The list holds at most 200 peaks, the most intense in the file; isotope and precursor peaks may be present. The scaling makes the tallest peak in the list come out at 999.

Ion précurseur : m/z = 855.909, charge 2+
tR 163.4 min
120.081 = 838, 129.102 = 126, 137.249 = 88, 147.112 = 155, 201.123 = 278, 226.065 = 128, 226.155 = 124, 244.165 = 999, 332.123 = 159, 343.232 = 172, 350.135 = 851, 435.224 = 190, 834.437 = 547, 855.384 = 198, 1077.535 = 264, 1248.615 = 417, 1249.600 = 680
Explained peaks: Imm-F = 120.081; y1-H2O = 129.102; y1 = 147.112; y2-H2O = 226.155; y2 = 244.165; b3-H2O = 332.123; y3 = 343.232; b3 = 350.135; y8 = 834.437; y10 = 1077.535; y12 = 1248.615
Matches:
1) FSDIGNGWAGSFEVPK 0.90
Formula: C79H111N19O24; Calculated monoisotopic mass: 1709.8049 Da; Matched intensity: 75%; Bonds covered: 7 of 15; Protein: Fucoxanthin chlorophyll a/c protein 5 (Lhcf5, B8CEV5); Residues: 100-115; Measured neutral mass: 1709.803 Da; Stretches of unproven order: F1-D3, G5-N6, G7-W8, A9-E13

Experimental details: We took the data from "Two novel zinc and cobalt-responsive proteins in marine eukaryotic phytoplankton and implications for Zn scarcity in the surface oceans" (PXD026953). Sample conditions: organism: Thalassiosira pseudonana; strain: CCMP1335; material: whole cells; treatment: zinc added (no cobalt); time: log phase; medium: EDTA-buffered trace metal seawater medium. The enzyme used for digestion was trypsin. Acquired on Q Exactive.